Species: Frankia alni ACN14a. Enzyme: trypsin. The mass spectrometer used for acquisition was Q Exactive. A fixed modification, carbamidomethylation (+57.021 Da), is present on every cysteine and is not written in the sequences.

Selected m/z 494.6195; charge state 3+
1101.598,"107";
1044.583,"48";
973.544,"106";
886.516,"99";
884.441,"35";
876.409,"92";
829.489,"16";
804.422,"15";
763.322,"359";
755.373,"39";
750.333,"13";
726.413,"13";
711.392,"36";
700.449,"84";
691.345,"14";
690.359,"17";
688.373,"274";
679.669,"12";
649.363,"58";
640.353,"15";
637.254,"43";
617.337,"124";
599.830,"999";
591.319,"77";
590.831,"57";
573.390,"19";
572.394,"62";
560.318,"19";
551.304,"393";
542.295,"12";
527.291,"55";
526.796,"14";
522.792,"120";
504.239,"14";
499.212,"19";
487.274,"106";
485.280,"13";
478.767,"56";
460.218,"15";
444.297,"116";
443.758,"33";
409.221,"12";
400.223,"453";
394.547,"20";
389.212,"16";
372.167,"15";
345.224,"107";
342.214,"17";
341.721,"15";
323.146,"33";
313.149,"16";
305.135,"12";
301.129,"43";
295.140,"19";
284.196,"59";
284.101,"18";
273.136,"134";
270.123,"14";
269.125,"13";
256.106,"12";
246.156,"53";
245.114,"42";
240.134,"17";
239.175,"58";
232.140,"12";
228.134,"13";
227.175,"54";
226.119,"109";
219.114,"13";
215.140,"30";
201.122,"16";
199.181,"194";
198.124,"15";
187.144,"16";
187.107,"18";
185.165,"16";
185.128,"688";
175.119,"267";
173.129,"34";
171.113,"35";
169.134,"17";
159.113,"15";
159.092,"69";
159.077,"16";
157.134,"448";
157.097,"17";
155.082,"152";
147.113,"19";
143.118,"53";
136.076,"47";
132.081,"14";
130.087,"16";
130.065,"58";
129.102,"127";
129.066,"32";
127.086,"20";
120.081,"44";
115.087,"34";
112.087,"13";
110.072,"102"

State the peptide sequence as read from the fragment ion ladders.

Precursor m/z = 494.6195, charge = 3+, neutral mass = 1480.837 Da.

y ions: C-terminus first, starting mass water plus a proton (19.018):
y1 175.119: +156.101 = R
y2 246.156: +71.037 = A
y3 345.224: +99.068 = V
y4 444.297: +99.073 = V
y5 572.394: +128.097 = K
y6 700.449: +128.055 = Q
y7 829.489: +129.040 = E
y8 886.516: +57.027 = G
y9 973.544: +87.028 = S
y10 1044.583: +71.039 = A
y11 1101.598: +57.015 = G
Interval from the last y ion to the full peptide (MH+): 380.25 = residues not identified by this step

From the N-terminus, the b series, with one proton (1.007) as its origin:
b2 185.128: +184.121 = a gap, perhaps A + L/I
b3 284.196: +99.068 = V

Across the two ladders, b 284.196 to the complement of y 1101.598: 97.06 = P

Putting the steps together: <184.121>VPGASGEQKVVAR. This is not a full sequence.

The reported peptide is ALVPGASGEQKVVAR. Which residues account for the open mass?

184.121 = AL (calculated 184.121)
Its calculated mass is 1480.836 Da, and the precursor gives 1480.837.

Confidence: very strong, 99%
Peak annotations: 599.830 y12++, 185.128 b2, 400.223 y12+++, 157.134 a2, 551.304 y11++, 175.119 y1, 155.082 int PG, 522.792 y10++, 444.297 y4, 226.119 int PGA, 345.224 y3, 1101.598 y11, 487.274 y9++, 973.544 y9, 886.516 y8, 700.449 y6, 591.319 y12-NH3++, 572.394 y5, 284.196 b3, 649.363 y13++, 590.831 y12-H2O++, 143.118 int VA-CO, 246.156 y2, 1044.583 y10, 171.113 int VA, 443.758 y8++, 129.066 int GA, 127.086 int PG-CO, 560.318 b12-H2O++, 499.212 int PGASGE, 342.214 y6-NH3++, 159.077 int AS, 829.489 y7, 313.149 int PGAS, 640.353 y13-H2O++, 112.087 imm R-NH3, 542.295 y11-H2O++